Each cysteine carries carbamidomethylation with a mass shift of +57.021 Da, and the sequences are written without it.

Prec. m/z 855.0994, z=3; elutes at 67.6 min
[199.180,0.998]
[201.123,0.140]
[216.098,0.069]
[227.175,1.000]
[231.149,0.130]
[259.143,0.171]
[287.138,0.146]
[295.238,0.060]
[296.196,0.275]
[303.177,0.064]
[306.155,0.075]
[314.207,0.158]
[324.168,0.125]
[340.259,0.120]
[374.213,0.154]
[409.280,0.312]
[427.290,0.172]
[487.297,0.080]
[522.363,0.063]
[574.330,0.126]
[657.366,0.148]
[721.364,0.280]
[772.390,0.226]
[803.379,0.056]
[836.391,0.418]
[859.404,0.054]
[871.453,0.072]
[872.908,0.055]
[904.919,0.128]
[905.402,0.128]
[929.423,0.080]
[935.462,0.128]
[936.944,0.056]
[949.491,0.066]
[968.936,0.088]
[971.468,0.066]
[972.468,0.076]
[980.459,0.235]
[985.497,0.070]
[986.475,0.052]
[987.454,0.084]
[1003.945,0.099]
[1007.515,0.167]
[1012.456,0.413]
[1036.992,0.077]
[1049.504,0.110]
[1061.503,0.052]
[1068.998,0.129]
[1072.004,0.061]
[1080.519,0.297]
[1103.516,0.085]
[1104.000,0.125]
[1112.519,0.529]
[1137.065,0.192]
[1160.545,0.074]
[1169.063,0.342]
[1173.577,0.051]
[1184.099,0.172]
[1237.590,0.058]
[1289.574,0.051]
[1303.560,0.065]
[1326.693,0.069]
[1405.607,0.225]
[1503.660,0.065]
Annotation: 227.175: b2 | 199.180: a2 | 1112.519: y20^2 | 836.391: y7 | 1012.456: y18^2 | 1169.063: y21^2 | 409.280: b4-H2O | 1080.519: y20-CH4SO^2 | 721.364: y6 | 296.196: internal-LIS-H2O | 980.459: y18-CH4SO^2 | 772.390: y7-CH4SO | 1137.065: y21-CH4SO^2 | 427.290: b4 | 314.207: internal-LIS | 374.213: y3 | 657.366: y6-CH4SO | 201.123: internal-IS | 1068.998: y19^2 | 904.919: y16^2 | 935.462: y8 | 574.330: y5 | 1104.000: y20-NH3^2 | 340.259: b3 | 1049.504: y9 | 1003.945: y18-NH3^2 | 968.936: y17^2 | 1103.516: y20-H2O^2 | 487.297: y4 | 1160.545: y21-NH3^2 | 1326.693: b12 | 216.098: internal-SQ | 303.177: y2 | 522.363: b5-H2O | 1237.590: y11 | 936.944: y17-CH4SO^2 | 872.908: y16-CH4SO^2 | 986.475: b18-H2O^2 | 1173.577: y11-CH4SO
Best candidate: LLISLSQGNRDESTNVDM(+15.99)SLAQR [99%]
PTMs: oxidation on M18; Chemical formula: C104H179N33O40S; Calculated monoisotopic mass: 2562.2708 Da; Error: +2.2 ppm; Explained intensity: 77%; Bond coverage: 15 of 22; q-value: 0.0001; From protein: Annexin A11 (ANXA11, P50995); Position in protein: 337-359; Precursor neutral mass: 2562.276 Da

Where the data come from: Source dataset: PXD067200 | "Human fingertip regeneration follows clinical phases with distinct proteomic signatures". Origin (species): Homo sapiens. Digestion of the proteins employed trypsin. The measurements were made on Q Exactive HF.